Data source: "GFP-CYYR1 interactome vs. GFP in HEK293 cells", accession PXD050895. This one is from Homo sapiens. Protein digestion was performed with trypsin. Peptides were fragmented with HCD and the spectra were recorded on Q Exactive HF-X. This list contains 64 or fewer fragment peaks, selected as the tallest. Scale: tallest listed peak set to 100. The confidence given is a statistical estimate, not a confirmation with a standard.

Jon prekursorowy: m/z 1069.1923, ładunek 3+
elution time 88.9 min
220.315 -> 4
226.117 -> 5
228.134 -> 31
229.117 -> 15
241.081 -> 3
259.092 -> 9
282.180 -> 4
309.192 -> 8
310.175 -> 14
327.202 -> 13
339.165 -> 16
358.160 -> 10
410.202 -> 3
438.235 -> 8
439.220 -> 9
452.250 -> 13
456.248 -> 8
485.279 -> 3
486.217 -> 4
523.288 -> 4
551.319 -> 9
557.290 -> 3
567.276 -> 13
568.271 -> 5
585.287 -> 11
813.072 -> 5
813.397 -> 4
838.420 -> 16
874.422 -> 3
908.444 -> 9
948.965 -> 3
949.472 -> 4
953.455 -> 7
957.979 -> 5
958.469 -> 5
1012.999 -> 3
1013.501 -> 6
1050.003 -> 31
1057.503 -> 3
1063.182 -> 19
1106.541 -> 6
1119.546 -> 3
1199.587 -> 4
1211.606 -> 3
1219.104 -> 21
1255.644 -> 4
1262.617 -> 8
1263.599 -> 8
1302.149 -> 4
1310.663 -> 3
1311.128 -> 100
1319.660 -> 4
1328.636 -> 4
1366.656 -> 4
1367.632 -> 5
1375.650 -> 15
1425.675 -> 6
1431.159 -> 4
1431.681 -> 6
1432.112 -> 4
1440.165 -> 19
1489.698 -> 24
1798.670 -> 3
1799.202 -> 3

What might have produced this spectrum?
QVVEEPSPQLPADRFSPEFVDFTAQCLR
Estimated probability: 99%

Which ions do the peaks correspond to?
| m/z | ion |
|---|---|
| 226.12 | internal-PQ |
| 228.13 | b2 |
| 229.12 | internal-VE |
| 241.08 | internal-EE-H2O |
| 259.09 | internal-EE |
| 282.18 | internal-LPA |
| 309.19 | b3-H2O |
| 310.18 | b3-NH3 |
| 327.20 | b3 |
| 358.16 | internal-VEE |
| 410.20 | internal-PSPQ |
| 438.24 | b4-H2O |
| 439.22 | b4-NH3 |
| 456.25 | b4 |
| 523.29 | internal-PSPQL |
| 557.29 | a5 |
| 567.28 | b5-H2O |
| 568.27 | b5-NH3 |
| 585.29 | b5 |
| 838.42 | y7 |
| 908.44 | y15^2+ |
| 953.46 | y8 |
| 1050.00 | y18^2+ |
| 1063.18 | precursor-H2O^3+ |
| 1106.54 | y19^2+ |
| 1199.59 | y10 |
| 1219.10 | y21^2+ |
| 1262.62 | y22^2+ |
| 1302.15 | y23-H2O^2+ |
| 1311.13 | y23^2+ |
| 1328.64 | y11 |
| 1366.66 | y24-H2O^2+ |
| 1375.65 | y24^2+ |
| 1425.68 | y12 |
| 1431.16 | y25-H2O^2+ |
| 1431.68 | y25-NH3^2+ |
| 1440.17 | y25^2+ |
| 1489.70 | y26^2+ |